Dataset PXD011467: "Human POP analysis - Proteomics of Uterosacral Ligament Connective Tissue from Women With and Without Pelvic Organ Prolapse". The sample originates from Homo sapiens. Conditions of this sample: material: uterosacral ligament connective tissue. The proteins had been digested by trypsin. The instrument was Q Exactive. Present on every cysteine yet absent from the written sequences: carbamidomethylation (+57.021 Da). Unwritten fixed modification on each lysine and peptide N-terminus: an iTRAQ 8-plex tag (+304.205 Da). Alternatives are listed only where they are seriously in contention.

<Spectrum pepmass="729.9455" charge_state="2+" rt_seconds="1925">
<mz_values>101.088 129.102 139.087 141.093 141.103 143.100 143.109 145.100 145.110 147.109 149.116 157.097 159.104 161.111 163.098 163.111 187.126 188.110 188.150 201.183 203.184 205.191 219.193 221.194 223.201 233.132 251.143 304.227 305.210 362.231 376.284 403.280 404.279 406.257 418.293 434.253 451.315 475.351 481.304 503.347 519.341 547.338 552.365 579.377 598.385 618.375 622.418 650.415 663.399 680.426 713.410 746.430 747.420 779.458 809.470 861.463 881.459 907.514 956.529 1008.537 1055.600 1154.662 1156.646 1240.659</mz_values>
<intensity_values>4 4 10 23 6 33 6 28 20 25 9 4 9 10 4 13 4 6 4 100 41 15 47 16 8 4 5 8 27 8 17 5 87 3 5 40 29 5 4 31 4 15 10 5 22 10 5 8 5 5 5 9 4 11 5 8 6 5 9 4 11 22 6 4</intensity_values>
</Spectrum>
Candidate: VVFEQTK
Estimated probability: 90%
Mods: only the fixed ones
Calculated monoisotopic mass: 1457.8703 Da
Precursor mass error: +4.2 ppm
Intensity explained: 29%
Bonds covered: 6 of 6
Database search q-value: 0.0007
From protein: Triosephosphate isomerase (TPI1, P60174)
Position in protein: 143-149
Organism: Homo sapiens
Residues whose order the peaks leave open: none
Marked peaks:
* 404.28 = b1
* 503.35 = b2
* 451.32 = y1
* 305.21 = intact tag
* 376.28 = a1
* 1055.60 = y6
* 779.46 = b4
* 552.37 = y2
* 956.53 = y5
* 650.42 = b3
* 680.43 = y3
* 663.40 = y3-NH3
* 907.51 = b5
* 622.42 = a3
* 475.35 = a2
* 809.47 = y4